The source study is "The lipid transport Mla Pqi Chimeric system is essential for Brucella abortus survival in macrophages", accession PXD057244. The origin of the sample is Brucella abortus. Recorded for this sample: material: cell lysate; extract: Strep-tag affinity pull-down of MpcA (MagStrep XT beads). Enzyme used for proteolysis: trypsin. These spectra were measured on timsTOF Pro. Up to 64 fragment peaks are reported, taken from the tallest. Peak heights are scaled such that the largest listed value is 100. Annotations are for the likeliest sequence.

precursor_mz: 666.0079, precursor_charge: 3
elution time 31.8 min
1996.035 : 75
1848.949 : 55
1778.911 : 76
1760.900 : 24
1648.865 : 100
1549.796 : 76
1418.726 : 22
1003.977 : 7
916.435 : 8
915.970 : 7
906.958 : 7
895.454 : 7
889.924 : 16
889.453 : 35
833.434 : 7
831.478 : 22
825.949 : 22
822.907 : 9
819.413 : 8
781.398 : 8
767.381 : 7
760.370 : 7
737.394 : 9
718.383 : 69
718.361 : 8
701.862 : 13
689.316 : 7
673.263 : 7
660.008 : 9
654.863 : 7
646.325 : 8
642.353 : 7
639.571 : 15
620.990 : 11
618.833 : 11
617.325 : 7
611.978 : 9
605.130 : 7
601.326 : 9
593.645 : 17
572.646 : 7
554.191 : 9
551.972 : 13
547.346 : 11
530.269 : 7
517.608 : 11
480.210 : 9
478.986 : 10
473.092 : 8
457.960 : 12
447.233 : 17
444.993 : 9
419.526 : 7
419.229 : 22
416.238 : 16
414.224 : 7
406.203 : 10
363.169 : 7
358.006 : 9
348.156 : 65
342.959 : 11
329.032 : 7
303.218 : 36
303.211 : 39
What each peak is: 303.21 [y2+ +KR], 718.38 [y6+], 831.48 [y7+ +I], 416.24 [y7++], 618.83 [y10++ +YEI], 1549.80 [y13+ +NQA], 1648.87 [y14+ +V], 889.45 [y15++ +E], 1848.95 [y16+ +A], 348.16 [b3+ +FAE], 689.32 [b6+ +VNQ], 760.37 [b7+ +A], 1418.73 [y12-NH3+], 1760.90 [y15-NH3+], 915.97 [y16-H2O++], 660.01 [precursor-H2O+++], 363.17 [internal QAY]
Leading candidate: FAEVNQAYEIIGDKDKR
Estimated probability: 99%
Modified residues: none
Formula: C88H138N24O29
Error: -2.1 ppm
Intensity explained: 48%
Backbone bonds with an ion: 9 of 16
Protein: Chaperone protein DnaJ, hypothetical (BruAb1_0441, Q57EU7)
Residues: 45-61
Precursor neutral mass: 1995.002 Da